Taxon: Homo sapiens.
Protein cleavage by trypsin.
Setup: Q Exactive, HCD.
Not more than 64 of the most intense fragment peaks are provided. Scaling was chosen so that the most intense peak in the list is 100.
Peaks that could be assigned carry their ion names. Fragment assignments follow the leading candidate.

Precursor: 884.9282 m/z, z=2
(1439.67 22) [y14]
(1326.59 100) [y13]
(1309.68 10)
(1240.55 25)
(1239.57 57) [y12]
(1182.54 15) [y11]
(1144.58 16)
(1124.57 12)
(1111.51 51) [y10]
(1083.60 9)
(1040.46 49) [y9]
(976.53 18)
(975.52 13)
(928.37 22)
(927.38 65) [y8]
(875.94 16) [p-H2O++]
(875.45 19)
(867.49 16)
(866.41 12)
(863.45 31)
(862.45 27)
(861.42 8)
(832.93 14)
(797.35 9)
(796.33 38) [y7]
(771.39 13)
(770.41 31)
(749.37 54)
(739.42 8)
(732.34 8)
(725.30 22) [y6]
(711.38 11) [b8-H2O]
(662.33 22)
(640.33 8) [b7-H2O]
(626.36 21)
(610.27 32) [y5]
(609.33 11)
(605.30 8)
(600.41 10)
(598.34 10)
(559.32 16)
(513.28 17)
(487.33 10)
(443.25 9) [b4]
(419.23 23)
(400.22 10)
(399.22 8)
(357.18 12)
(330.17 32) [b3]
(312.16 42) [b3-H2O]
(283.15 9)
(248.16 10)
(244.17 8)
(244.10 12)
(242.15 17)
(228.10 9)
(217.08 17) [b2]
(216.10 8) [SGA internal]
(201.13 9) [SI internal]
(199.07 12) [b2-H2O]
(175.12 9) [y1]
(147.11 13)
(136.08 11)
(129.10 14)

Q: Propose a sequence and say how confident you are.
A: ESIISGAALMADSSC(+57.02)TR
Probability correct: 99%
Competing matches: none close

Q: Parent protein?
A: Catenin alpha-1 (CTNNA1, P35221), residues 310 to 326 (shared; other genes: 1).